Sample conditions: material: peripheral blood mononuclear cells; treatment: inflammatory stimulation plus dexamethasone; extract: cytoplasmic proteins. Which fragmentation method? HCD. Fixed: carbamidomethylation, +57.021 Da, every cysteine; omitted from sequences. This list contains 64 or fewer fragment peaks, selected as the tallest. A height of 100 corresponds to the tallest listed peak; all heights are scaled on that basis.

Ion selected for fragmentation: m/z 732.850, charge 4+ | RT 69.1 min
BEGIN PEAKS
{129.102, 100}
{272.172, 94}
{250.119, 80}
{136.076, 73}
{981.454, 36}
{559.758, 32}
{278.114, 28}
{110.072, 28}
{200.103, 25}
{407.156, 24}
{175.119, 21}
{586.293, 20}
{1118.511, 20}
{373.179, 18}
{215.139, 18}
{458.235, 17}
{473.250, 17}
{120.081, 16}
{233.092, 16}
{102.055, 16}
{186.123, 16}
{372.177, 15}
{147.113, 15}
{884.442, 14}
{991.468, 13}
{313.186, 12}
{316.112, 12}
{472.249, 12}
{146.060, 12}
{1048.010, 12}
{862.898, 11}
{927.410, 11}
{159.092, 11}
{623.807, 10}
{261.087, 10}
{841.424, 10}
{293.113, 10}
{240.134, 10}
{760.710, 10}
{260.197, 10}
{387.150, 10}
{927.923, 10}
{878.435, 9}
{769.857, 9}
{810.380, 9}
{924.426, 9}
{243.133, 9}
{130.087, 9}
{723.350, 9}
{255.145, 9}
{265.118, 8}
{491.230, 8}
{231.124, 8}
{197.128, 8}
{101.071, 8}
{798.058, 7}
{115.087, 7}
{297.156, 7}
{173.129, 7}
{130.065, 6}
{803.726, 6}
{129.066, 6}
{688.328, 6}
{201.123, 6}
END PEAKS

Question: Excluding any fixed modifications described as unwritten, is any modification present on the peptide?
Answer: Nope.

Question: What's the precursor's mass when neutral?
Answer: With 1.00728 as the proton mass, (m/z − 1.00728) × 4 = 2927.371 Da.

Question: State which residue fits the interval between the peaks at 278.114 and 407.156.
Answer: The spacing comes out at 129.042. That corresponds to glutamate (E), residue mass 129.043.

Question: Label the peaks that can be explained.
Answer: y1 = 175.12, y2 = 272.17, y4 = 458.24, y5 = 586.29, y6 = 723.35, y7 = 810.38, y8 = 924.43, y9 = 981.45, y9(2+) = 491.23, y10 = 1118.51, y10(2+) = 559.76, y11(2+) = 623.81, y12(2+) = 688.33, y13(2+) = 769.86, y14(2+) = 862.90, y15(2+) = 927.41, y16(2+) = 991.47, y17(2+) = 1048.01, y19(3+) = 760.71, y20(3+) = 803.73, y21(3+) = 841.42, y22(3+) = 884.44, b2 = 278.11, b3 = 407.16, y2-NH3 = 255.15, b2-NH3 = 261.09, a2 = 250.12, int GK = 186.12, int EL-CO = 215.14, int EL = 243.13, int YE-CO = 265.12, int YE = 293.11, int ELE = 372.18, Q immonium = 101.07, E immonium = 102.06, H immonium = 110.07, Y immonium = 136.08, W immonium = 159.09

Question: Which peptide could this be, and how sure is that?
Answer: NYELEGKIKEWYEKHGNSHQGEPR
Certainty: high, 90%
Could also be: -